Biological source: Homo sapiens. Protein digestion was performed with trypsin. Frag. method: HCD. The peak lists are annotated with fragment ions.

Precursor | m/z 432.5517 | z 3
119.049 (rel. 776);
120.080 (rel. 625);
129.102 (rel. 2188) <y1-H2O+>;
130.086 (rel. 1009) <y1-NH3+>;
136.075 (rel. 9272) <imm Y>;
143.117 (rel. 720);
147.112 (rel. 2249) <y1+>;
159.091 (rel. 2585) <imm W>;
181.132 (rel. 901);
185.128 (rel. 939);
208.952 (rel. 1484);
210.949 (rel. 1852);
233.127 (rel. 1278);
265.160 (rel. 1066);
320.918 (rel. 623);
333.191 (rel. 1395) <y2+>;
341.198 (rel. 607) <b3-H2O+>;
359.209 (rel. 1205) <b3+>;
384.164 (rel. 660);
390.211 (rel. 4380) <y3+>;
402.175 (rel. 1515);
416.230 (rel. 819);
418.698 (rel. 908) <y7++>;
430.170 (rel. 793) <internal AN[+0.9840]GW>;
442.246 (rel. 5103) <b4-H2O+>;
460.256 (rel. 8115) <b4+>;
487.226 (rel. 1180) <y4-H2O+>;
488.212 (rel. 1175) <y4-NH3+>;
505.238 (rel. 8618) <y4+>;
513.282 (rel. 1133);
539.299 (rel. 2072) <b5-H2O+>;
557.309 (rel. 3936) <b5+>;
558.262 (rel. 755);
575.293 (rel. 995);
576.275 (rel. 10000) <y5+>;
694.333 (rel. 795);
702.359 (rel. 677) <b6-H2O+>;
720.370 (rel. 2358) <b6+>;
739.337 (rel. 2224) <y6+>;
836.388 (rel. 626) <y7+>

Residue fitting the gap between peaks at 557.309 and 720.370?
Observed 163.061, residue mass 163.063, matched to tyrosine (Y).

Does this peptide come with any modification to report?
Yes. The peptide carries the following: deamidation on N8.

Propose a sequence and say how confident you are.
KMVTPYAN[+0.9840]GWK
Estimated confidence: 0.99
Other contenders: -

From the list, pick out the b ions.
b3, b4, b5 and b6.

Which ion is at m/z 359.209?
The ion b3+ accounts for m/z 359.209: the first 3 residues (KMV), charge 1+.

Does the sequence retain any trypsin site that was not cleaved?
The chain stayed uncut after K1, which makes 1.

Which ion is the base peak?
m/z 576.275: y5+, the last 5 residues (ANGWK), charge 1+.